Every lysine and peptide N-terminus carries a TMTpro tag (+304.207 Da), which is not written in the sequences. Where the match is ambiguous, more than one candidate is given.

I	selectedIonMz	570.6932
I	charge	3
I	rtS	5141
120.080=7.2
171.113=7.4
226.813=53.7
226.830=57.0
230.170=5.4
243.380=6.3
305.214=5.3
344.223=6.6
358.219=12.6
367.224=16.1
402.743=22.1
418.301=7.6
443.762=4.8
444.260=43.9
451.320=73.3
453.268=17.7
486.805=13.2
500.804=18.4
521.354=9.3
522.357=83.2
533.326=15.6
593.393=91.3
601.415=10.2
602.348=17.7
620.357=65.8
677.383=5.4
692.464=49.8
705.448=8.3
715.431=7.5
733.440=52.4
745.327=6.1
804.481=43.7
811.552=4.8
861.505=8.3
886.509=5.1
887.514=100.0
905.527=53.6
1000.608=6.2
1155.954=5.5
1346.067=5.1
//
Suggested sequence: LDSLATIVAAK
Probability correct: 0.99
Calculated mass: 1709.0584 Da
Error: -0.4 ppm
Matched intensity: 67%
Bonds covered: 10 of 10
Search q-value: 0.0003
From protein: DUF4142 domain-containing protein (Bd0172, Q6MRB8)
Location: 97-107
Measured neutral mass: 1709.058 Da
Order not shown by the fragments: none
Marked peaks: 451.320 [y1], 522.357 [y2], 593.393 [y3], 692.464 [y4], 418.301 [b1], 533.326 [b2], 620.357 [b3], 733.440 [b4], 804.481 [b5], 905.527 [b6], 602.348 [b3-H2O], 715.431 [b4-H2O], 887.514 [b6-H2O], 1000.608 [b7-H2O], 705.448 [a4], 171.113 [internal VA], 305.214 [intact tag]

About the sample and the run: Organism(s): Bdellovibrio bacteriovorus HD100. The sample: strain: HD100 and K-12 MG1655; material: cell pellet; genotype: wild type; medium: Ca/HEPES buffer. For digestion, trypsin was used. What were the spectra measured on? Orbitrap Fusion Lumos.